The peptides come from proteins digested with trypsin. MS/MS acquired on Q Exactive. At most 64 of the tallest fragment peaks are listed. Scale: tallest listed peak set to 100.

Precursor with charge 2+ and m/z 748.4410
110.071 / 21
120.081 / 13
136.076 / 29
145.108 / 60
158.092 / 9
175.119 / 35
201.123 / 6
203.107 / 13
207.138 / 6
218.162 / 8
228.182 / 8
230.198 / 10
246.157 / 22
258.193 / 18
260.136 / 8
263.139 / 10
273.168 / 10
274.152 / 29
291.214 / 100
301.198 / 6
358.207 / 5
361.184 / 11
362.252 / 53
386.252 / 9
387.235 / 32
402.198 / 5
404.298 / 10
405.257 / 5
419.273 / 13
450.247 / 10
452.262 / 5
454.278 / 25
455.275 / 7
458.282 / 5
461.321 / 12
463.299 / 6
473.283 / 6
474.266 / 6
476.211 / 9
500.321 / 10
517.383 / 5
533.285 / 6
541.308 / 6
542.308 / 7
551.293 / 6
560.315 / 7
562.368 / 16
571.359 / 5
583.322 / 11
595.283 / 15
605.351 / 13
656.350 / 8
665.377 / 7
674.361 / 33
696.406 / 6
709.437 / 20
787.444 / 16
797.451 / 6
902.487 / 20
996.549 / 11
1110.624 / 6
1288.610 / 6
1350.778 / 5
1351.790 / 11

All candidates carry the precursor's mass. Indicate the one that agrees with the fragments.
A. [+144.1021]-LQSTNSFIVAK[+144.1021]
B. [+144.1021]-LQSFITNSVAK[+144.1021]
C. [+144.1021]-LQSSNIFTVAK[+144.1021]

C, sequence [+144.1021]-LQSSNIFTVAK[+144.1021]. Totals of matched b and y ions: 7 for A, 7 for B and 12 for C.

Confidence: 0.99
Peak identities:
* 291.214 = y1
* 362.252 = y2
* 461.321 = y3
* 562.368 = y4
* 709.437 = y5
* 1110.624 = y9
* 258.193 = b1
* 386.252 = b2
* 473.283 = b3
* 560.315 = b4
* 674.361 = b5
* 787.444 = b6
* 455.275 = b3-H2O
* 542.308 = b4-H2O
* 656.350 = b5-H2O
* 230.198 = a1
* 402.198 = int(SSNI)
* 120.081 = immonium F
* 145.108 = whole tag